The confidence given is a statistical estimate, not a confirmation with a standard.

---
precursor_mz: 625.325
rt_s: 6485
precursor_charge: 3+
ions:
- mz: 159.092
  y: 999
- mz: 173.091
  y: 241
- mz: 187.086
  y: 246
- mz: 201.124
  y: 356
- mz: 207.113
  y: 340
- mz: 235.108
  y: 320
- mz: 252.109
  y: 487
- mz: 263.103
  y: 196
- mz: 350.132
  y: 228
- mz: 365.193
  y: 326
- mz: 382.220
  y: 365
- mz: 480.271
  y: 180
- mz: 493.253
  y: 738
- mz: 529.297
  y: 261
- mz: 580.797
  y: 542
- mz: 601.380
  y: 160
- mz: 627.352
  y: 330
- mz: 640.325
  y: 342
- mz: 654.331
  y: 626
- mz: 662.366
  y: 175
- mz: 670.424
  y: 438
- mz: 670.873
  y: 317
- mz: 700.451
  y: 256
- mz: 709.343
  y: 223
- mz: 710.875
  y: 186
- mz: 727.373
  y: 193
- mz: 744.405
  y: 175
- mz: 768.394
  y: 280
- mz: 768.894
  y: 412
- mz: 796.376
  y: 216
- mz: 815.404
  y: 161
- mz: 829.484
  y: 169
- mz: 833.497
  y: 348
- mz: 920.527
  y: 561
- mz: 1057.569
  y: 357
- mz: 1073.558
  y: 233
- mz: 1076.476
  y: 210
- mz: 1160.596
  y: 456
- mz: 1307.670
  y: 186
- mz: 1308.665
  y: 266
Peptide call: EAWFSPVHSYPLLATR
Estimated confidence: 90%
Monoisotopic mass: 1872.9523 Da; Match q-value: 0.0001; Observed mass: 1872.953 Da
Interpreted peaks:
y6 670.424
y7 833.497
y8 920.527
y9 1057.569
y9^2 529.297
y11^2 627.352
y12^2 670.873
y13^2 744.405
y12-NH3^2 662.366
a2 173.091
imm W 159.092
Likely also present: HNIQFSSFDIFSDEEVRQGLK [z=4] - b2 252.109, b3 365.193, b4 493.253, y5 601.380, b5 640.325, y6 700.451, y9 1073.558, b9 1076.476, y10 1160.596, y11 1307.670

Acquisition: Organism of origin: Mus musculus. The protease here was trypsin. Instrument used: Orbitrap Exploris 480. Fragmentation used: HCD.